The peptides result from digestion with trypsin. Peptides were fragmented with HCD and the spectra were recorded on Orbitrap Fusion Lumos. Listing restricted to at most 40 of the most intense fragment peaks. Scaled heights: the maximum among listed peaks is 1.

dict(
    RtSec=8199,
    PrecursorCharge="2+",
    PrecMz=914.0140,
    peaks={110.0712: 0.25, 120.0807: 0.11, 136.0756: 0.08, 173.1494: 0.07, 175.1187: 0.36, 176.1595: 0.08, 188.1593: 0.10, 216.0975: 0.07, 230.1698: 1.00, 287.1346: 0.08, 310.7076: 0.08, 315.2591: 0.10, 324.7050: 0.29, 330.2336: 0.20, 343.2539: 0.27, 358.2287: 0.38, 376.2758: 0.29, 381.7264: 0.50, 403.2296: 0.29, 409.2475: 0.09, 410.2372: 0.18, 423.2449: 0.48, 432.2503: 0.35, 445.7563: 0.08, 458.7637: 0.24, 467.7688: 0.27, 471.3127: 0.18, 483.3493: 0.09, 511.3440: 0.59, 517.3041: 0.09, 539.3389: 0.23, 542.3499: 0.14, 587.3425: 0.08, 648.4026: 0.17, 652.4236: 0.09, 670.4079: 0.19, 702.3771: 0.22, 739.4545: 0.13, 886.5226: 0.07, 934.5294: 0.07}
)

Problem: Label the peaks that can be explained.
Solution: 175.1187 y1, 230.1698 whole tag, 287.1346 y2-NH3, 330.2336 a1, 358.2287 b1, 403.2296 y3, 471.3127 b2, 542.3499 b3, 670.4079 b4, 702.3771 y6

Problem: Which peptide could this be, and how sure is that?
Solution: (tmt)-QLAQLGGLDAIDVER, almost certain, 99%
Looks chimeric with: (tmt)-LPAHNTAVVSSNTDFAFSLYK(tmt), 3+, precursor 914.16. Ions: 376.2758 y1, 511.3440 b3, 539.3389 y2, 648.4026 b4, 652.4236 y3, 739.4545 y4, 886.5226 y5, 934.5294 b7